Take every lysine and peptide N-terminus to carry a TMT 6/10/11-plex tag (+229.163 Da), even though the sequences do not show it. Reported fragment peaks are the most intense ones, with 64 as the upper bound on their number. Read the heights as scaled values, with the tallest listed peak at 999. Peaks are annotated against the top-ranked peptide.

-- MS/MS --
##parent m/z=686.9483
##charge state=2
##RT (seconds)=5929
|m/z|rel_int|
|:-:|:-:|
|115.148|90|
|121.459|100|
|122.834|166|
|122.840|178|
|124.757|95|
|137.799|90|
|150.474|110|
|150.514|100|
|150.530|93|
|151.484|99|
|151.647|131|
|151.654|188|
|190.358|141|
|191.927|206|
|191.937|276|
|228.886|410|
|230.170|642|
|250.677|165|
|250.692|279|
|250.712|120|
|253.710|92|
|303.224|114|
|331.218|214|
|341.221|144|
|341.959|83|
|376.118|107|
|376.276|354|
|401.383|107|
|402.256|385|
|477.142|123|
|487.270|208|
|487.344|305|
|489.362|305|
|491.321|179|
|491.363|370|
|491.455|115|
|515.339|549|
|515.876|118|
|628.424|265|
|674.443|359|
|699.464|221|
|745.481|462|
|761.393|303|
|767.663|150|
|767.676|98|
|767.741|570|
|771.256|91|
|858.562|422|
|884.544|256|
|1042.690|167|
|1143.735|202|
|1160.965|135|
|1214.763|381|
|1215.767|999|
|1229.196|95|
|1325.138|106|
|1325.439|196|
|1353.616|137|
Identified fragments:
230.170 cleaved tag
303.224 a1
331.218 b1
376.276 y1
402.256 b2
487.344 a3
489.362 y2
515.339 b3
628.424 b4
674.443 y4
699.464 b5
745.481 y5
858.562 y6
884.544 b7
1042.690 y8
Proposed sequence: TAILAGQLK - 99%
PTMs: only the fixed ones | Molecular formula: C57[13C]8H115N13[15N]2O16 | Calculated monoisotopic mass: 1371.8855 Da | Precursor error: -2.5 ppm | Backbone bonds with an ion: 7 of 8 | Observed mass: 1371.882 Da | Residues the ladder does not order: G6-Q7

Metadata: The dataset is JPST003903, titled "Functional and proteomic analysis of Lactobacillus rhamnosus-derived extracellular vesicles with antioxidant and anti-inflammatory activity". The analysed material came from Lacticaseibacillus rhamnosus. Experimental condition: strain: BS-Pro-8 (KCTC 15876BP); material: bacterial vesicles (extracellular vesicles and cell-derived vesicles, pooled); method: TMT 6-plex, nano-LC C18, Orbitrap Exploris 480; tmt channels: extracellular vesicles and cell-derived vesicles. Proteins were proteolysed with trypsin. Frag. method: HCD.